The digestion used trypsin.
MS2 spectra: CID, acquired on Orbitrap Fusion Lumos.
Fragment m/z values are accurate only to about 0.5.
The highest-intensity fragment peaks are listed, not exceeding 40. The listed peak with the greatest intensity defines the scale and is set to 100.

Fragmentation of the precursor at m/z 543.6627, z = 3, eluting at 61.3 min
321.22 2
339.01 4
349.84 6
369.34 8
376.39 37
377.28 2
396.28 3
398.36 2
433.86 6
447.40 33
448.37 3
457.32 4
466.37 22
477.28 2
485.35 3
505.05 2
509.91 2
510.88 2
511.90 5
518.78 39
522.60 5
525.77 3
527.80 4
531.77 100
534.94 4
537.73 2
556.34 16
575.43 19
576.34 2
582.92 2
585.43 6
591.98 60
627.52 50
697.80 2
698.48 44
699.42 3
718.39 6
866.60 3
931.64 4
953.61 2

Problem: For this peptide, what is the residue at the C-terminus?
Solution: K = lysine.

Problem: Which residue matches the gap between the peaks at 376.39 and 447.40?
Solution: Delta = 71.01; match: alanine (A) (residue mass 71.04).

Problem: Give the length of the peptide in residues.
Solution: 12 residues.

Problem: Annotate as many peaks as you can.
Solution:
376.39  y1
447.40  y2
575.43  y4
931.64  y8
466.37  y8(2+)
585.43  b3
698.48  b4
866.60  b6
433.86  b6(2+)
953.61  b7
556.34  b9(2+)
591.98  b10(2+)
627.52  b11(2+)
518.78  b8-H2O(2+)
582.92  b10-H2O(2+)
377.28  y1+i
448.37  y2+i
576.34  y4+i
699.42  b4+i

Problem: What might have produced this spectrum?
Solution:
- (+229.16)-QNIIPASTGAAK(+229.16)	99%

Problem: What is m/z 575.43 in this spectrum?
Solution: The m/z 575.43 peak is y4, meaning the last 4 residues (GAAK), charge 1+.

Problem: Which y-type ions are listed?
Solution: y1, y2, y4 and y8.

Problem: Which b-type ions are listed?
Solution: b3, b4, b6, b7, b9, b10 and b11.

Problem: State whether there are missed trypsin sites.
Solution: None were missed.